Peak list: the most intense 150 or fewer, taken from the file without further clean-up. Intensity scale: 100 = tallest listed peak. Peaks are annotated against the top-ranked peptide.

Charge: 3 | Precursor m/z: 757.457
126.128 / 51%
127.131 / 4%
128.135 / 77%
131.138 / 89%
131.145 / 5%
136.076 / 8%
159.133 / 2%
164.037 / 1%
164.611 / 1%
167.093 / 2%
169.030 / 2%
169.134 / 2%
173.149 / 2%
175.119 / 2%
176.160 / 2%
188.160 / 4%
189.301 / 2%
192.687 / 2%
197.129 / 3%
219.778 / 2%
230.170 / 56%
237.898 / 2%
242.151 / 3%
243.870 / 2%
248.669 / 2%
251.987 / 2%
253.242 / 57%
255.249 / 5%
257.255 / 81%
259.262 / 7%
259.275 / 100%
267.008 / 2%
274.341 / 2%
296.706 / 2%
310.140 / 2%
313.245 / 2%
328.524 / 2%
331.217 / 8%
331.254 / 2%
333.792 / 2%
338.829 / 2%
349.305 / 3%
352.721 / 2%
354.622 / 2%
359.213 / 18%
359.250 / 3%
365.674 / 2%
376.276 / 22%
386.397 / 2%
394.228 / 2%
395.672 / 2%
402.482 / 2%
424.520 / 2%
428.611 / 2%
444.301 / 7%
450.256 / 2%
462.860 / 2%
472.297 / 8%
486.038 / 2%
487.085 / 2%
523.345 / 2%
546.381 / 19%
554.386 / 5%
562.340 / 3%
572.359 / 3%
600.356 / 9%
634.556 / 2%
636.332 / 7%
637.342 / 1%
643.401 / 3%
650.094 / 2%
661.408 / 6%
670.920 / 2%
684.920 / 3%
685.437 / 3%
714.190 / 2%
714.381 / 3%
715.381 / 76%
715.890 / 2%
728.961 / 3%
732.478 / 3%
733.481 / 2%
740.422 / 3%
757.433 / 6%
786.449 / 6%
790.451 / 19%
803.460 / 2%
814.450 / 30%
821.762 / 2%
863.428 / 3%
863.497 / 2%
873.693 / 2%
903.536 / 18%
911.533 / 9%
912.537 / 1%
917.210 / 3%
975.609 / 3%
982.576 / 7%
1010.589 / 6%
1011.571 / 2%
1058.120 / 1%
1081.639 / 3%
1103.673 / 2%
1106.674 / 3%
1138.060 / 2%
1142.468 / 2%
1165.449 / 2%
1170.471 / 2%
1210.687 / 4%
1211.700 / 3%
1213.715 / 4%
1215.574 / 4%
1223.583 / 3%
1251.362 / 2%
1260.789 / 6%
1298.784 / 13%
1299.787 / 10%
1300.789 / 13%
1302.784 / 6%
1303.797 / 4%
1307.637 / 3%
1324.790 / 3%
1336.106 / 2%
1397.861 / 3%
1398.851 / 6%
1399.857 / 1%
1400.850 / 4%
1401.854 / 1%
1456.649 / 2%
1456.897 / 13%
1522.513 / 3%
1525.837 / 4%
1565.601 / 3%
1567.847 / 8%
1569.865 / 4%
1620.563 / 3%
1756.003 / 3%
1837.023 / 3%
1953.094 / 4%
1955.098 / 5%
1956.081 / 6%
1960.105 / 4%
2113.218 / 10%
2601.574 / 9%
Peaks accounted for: 376.276 is y1; 546.381 is y3; 661.408 is y4; 790.451 is y5; 903.536 is y6; 1260.789 is y7; 728.961 is y9++; 359.213 is b1; 472.297 is b2; 600.356 is b3; 715.381 is b4; 814.450 is b5; 359.250 is y1-NH3; 643.401 is y4-H2O; 331.217 is a1; 444.301 is a2; 572.359 is a3; 554.386 is internal PVK(tmt); 230.170 is whole tag; 126.128 is reporter ion; 127.131 is reporter ion; 128.135 is reporter ion; 131.138 is reporter ion; 131.145 is reporter ion
Candidate: (tmt)-ELQDVPVK(tmt)IEDAVK(tmt) (0.99)
PTMs: a TMT 6/10/11-plex tag on the N-terminus, a TMT 6/10/11-plex tag on K8 and a TMT 6/10/11-plex tag on K14 | Chemical formula: C94[13C]12H179N20[15N]3O30 | Intensity explained: 47% | Neutral mass: 2269.349 Da

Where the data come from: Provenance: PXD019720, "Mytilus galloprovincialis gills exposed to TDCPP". The sample originates from Mytilus galloprovincialis. The sample: run type: fraction series; material: gills; mixed conditions: control, solvent control (acetone) and TDCPP 10 µg/L at 7 and 28 days; extract: high pH reversed-phase peptide fraction; fraction: fraction 4. Cleaved with trypsin. Measured on LTQ Orbitrap Elite.